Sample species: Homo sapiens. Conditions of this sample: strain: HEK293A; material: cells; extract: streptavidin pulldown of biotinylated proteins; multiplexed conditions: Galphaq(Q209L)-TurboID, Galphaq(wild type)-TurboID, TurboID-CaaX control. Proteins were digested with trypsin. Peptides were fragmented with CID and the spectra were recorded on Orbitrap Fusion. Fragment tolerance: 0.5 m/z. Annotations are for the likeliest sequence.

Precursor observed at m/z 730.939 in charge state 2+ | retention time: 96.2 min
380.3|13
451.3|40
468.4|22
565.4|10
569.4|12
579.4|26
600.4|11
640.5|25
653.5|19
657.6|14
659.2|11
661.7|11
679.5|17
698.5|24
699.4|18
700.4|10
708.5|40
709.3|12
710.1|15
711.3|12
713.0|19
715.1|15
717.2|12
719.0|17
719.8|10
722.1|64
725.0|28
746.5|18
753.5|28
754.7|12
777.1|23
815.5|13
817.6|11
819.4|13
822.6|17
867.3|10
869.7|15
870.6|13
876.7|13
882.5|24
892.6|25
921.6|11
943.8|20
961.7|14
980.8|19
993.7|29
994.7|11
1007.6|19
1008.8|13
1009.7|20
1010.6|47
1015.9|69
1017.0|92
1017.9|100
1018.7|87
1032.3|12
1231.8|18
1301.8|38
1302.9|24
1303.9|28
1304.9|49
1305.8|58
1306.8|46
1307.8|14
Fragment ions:
451.3	y1
468.4	b1
569.4	b2
579.4	y2
640.5	b3
708.5	y3
709.3	y3+i
722.1	precursor-18(2+)
753.5	b4
754.7	b4+i
882.5	b5
892.6	y5
993.7	y6
994.7	y6+i
1010.6	b6
Sequences that fit:
1. [TMTpro]-YTALEQK[TMTpro], 0.98
Modified residues: a TMTpro tag on the N-terminus and a TMTpro tag on K7
Intensity explained: 26%
Backbone bonds with an ion: 6 of 6
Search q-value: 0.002
Species: Homo sapiens
Observed mass: 1459.863 Da